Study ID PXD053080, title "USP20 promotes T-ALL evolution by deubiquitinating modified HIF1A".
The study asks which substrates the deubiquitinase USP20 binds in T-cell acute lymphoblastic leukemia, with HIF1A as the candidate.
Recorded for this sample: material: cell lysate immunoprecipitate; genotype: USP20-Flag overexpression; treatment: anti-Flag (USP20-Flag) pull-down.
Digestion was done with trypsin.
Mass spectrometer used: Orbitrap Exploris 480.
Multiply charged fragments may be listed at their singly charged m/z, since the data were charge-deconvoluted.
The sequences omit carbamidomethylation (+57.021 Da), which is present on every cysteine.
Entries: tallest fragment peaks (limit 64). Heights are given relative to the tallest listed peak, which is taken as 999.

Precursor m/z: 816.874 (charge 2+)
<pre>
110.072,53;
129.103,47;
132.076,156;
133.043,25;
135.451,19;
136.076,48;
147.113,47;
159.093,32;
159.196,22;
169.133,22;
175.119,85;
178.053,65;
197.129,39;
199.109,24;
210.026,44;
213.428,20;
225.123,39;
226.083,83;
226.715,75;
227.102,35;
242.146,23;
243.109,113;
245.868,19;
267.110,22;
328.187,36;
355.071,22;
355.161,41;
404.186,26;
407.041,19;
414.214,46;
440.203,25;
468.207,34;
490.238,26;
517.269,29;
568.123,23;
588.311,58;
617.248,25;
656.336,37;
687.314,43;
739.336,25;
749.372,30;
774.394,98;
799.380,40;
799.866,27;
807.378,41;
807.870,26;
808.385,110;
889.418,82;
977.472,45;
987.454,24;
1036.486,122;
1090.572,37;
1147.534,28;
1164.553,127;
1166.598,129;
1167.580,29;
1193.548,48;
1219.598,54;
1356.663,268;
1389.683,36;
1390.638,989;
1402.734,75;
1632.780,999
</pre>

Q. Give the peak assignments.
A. y1+ +R (175.119); y3+ +ND (404.186); y4+ +I (517.269); y5+ +A (588.311); y6+ +W (774.394); y7+ +D (889.418); y8+ +F (1036.486); y9+ +Q (1164.553); y11+ +PE (1390.638); b2+ +NQ (243.109); y11-NH3++ (687.314); b2-NH3+ (226.083); prec-H2O++ (807.870); internal-QPE (355.161); immonium W (159.093)

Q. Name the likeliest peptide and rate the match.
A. NQPEQFDWAINDR
Probability: 99%